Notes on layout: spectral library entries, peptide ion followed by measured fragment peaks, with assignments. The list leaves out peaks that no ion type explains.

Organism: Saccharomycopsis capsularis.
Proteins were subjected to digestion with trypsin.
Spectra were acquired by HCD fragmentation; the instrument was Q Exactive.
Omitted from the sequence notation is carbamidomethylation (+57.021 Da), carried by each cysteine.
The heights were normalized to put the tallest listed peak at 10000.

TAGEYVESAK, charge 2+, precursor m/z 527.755
[
(101.071,1428) int(AG-CO)
(102.055,331) imm E
(129.065,375) int(AG)
(129.102,2292) y(1)-H2O
(130.086,800) y(1)-NH3
(131.081,107) int(SA-CO)
(136.075,1692) imm Y
(141.065,200) int(SA-H2O)
(145.097,10000) a(2)
(147.112,1519) y(1)
(159.076,347) int(SA)
(173.091,3921) b(2)
(187.070,911) int(GE)
(200.139,139) y(2)-H2O
(201.122,127) y(2)-NH3
(212.101,265) b(3)-H2O
(218.149,546) y(2)
(229.117,421) int(VE)
(230.112,754) b(3)
(235.143,490) int(YV-CO)
(258.107,202) int(AGE)
(263.137,280) int(YV)
(293.112,246) int(EY)
(305.181,1453) y(3)
(331.160,118) a(4)
(341.145,117) b(4)-H2O
(350.134,784) int(GEY)
(359.154,232) b(4)
(392.179,197) int(EYV)
(416.212,430) y(4)-H2O
(434.222,1106) y(4)
(449.202,185) int(GEYV)
(533.291,990) y(5)
(678.344,101) y(6)-H2O
(696.353,1405) y(6)
(807.381,117) y(7)-H2O
(825.391,248) y(7)
(882.416,2732) y(8)
(953.453,367) y(9)
]
Posterior probability: 0.99

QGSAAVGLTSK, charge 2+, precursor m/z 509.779
[
(101.071,2323) a(1)
(129.102,10000) y(1)-H2O
(130.086,2929) y(1)-NH3
(131.081,895) int(SA-CO)
(141.066,1034) int(SA-H2O)
(143.118,1377) int(AV-CO)
(147.112,5352) y(1)
(158.091,1435) a(2)
(159.077,967) int(SA)
(168.076,2706) b(2)-H2O
(169.061,1295) b(2)-NH3
(171.112,1630) int(AV)
(186.086,1564) b(2)
(197.128,995) int(LT-H2O)
(215.139,1046) int(LT)
(216.136,1200) y(2)-H2O
(230.113,1023) int(SAA)
(234.144,4937) y(2)
(255.110,1015) b(3)-H2O
(256.092,2323) b(3)-NH3
(326.145,1078) b(4)-H2O
(327.128,6591) b(4)-NH3
(335.191,4747) y(3)
(344.154,945) b(4)
(397.183,1954) b(5)-H2O
(398.163,2726) b(5)-NH3
(448.275,993) y(4)
(496.249,1105) b(6)-H2O
(500.774,5483) prec-H2O++
(505.296,6965) y(5)
(553.271,1976) b(7)-H2O
(604.362,4911) y(6)
(666.351,1122) b(8)-H2O
(675.400,3351) y(7)
(746.434,914) y(8)
(833.460,1206) y(9)
(890.480,1007) y(10)
]
Posterior probability: 0.99